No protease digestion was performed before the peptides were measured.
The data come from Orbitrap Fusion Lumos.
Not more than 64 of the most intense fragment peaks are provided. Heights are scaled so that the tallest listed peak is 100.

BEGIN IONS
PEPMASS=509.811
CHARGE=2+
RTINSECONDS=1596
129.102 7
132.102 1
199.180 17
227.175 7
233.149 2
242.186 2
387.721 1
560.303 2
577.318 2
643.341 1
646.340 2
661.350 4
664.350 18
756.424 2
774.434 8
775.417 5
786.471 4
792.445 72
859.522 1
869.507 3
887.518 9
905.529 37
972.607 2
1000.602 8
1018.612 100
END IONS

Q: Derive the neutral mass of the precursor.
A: (m/z − 1.00728) × 2 = 1017.607 Da.

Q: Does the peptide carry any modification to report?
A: No modifications to list.

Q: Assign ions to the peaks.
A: y1+ (132.102); y2+ (233.149); y5+ (577.318); y6+ (664.350); y7+ (792.445); y8+ (905.529); b2+ (227.175); b7+ (786.471); b8+ (887.518); y6-H2O+ (646.340); y7-H2O+ (774.434); y7-NH3+ (775.417); y7-H2O++ (387.721); b8-H2O+ (869.507); a2+ (199.180); a8+ (859.522); prec+ (1018.612); internal-LK (242.186)

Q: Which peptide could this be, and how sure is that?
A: ILKSKTDTL - 99%

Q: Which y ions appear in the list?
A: y1, y2, y5, y6, y7 and y8.